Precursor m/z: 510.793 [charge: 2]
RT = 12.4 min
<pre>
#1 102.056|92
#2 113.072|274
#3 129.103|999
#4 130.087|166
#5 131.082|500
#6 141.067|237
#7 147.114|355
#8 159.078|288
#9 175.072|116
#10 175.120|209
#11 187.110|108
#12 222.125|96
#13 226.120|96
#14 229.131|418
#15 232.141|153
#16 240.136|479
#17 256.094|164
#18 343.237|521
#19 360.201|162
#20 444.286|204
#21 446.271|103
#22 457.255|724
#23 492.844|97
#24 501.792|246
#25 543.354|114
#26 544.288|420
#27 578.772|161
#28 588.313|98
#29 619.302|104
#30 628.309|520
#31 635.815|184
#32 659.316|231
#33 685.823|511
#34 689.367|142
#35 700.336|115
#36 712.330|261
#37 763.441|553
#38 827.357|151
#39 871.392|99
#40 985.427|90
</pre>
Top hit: EKGYVTPVK
Confidence in the match: firm
Mods: none | Bond coverage: 6 of 8 | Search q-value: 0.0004 | Observed mass: 1019.571 Da
Interpreted peaks:
mz,ion
102.056,a1
129.103,y1-18
130.087,y1-17
147.114,y1
240.136,b2-18
343.237,y3
444.286,y4
446.271,y8^2
501.792,precursor-18^2
543.354,y5
763.441,y7
Looks chimeric with: GTDVREPDDSPQGR [z=3] - b2 159.078, y1 175.120, y2 232.141, y3 360.201, y4 457.255, y5 544.288, y6 659.316, y8 871.392, b9 985.427

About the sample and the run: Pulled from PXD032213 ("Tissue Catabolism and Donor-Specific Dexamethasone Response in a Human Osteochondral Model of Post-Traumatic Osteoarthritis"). This one is from Homo sapiens. Conditions of this sample: material: explant culture medium; clinical group: normal (Collins grade 0-1); treatment: mechanical injury + TNF-alpha/IL-6/sIL-6R; dose: 60% strain impact; 25 ng/mL TNF-alpha + 50 ng/mL IL-6 + 250 ng/mL sIL-6R; time: pooled medium days 3-21; medium: low-glucose phenol red-free DMEM. Enzyme: trypsin. How were the spectra acquired? On Q Exactive HF-X, using HCD.